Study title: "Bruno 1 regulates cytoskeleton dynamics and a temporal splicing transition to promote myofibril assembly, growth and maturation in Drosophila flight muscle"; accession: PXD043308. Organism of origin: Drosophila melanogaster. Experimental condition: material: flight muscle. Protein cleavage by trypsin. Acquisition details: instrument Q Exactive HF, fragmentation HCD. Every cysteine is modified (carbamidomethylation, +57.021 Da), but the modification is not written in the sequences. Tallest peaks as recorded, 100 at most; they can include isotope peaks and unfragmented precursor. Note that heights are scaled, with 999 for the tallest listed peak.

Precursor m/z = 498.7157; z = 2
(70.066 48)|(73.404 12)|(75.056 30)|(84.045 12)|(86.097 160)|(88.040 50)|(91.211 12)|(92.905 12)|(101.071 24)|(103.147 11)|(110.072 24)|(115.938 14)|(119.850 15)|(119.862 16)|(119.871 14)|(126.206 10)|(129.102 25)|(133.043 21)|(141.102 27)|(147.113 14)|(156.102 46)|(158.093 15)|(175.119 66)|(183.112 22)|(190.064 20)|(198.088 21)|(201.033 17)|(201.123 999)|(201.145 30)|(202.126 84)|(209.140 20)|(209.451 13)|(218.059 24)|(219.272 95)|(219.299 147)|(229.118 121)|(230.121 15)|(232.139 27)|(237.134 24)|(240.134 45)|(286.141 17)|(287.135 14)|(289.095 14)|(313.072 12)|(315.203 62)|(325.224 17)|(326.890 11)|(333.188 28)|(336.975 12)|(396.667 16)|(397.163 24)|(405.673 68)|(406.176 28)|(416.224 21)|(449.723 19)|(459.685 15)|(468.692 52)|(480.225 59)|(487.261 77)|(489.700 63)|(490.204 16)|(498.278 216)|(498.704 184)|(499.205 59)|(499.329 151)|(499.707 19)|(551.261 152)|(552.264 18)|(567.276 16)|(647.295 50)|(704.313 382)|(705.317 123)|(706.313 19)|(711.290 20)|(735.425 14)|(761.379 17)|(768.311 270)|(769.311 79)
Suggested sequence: DIGCAM(ox)TGR
Estimated confidence: confident, 99%
Mods: oxidation on M6; Elemental formula: C37H65N13O15S2; Error: +0.4 ppm; Intensity explained: 60%; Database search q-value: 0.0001; Source protein: Proteasome subunit alpha type-6 (Prosalpha1, Q9XZJ4); Protein positions: 75-83; Order not shown by the fragments: D1-I2
Fragment ions: 175.119 (y1), 232.139 (y2), 333.188 (y3), 480.225 (y4), 551.261 (y5), 711.290 (y6), 768.311 (y7), 229.118 (b2), 286.141 (b3), 158.093 (y1-NH3), 416.224 (y4-CH4SO), 487.261 (y5-CH4SO), 647.295 (y6-CH4SO), 704.313 (y7-CH4SO), 88.040 (a1), 201.123 (a2), 190.064 (internal GC-CO), 218.059 (internal GC), 289.095 (internal GCA), 86.097 (immonium L/I), 133.043 (immonium C(cam)), 202.126 (a2 isotope), 230.121 (b2 isotope), 552.264 (y5 isotope), 705.317 (y7-CH4SO isotope), 769.311 (y7 isotope)